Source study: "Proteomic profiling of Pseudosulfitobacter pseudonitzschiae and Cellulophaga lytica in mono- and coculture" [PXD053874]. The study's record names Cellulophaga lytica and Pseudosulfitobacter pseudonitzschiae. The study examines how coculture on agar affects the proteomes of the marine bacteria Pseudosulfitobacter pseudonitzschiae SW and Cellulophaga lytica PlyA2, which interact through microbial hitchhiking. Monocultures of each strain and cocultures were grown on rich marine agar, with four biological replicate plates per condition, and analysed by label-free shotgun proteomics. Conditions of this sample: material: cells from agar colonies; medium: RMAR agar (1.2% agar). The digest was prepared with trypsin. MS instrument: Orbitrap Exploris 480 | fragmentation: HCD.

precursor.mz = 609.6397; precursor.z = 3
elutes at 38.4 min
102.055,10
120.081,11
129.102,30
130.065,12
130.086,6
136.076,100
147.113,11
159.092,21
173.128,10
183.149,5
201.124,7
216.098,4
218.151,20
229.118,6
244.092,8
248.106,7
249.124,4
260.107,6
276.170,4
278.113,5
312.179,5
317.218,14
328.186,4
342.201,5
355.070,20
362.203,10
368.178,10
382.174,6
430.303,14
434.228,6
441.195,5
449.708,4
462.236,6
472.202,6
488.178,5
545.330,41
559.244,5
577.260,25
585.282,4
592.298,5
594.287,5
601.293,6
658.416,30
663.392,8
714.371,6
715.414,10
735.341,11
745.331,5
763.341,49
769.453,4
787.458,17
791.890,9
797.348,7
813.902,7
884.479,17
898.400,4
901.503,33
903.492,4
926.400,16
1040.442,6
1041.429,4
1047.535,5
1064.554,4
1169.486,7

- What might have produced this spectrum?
  KFGEDWYNELDLVAK [99%]

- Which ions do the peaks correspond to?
  immonium E at 102.055, immonium F at 120.081, y1-H2O at 129.102, y1-NH3 at 130.086, immonium Y at 136.076, y1 at 147.113, immonium W at 159.092, y2-NH3 at 201.124, internal-NE-CO at 216.098, y2 at 218.151, internal-LD at 229.118, internal-NE at 244.092, b2 at 276.170, internal-YN at 278.113, y3 at 317.218, internal-DLV at 328.186, internal-LDL at 342.201, b6 2+ at 382.174, y4 at 430.303, b4 at 462.236, internal-NELD at 472.202, internal-GEDW at 488.178, y5 at 545.330, b5-H2O at 559.244, b5 at 577.260, y6 at 658.416, a6 at 735.341, b6-H2O at 745.331, b6 at 763.341, y7-H2O at 769.453, y7 at 787.458, y8-NH3 at 884.479, y8 at 901.503, b7 at 926.400, b8 at 1040.442, y9-NH3 at 1047.535, y9 at 1064.554, b9 at 1169.486

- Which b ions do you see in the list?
  b2, b4, b5, b6, b7, b8 and b9.

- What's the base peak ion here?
  m/z 136.076 corresponds to immonium Y, i.e. the immonium ion of tyrosine.

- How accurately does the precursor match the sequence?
  Expected m/z 609.6368; deviation +4.7 ppm.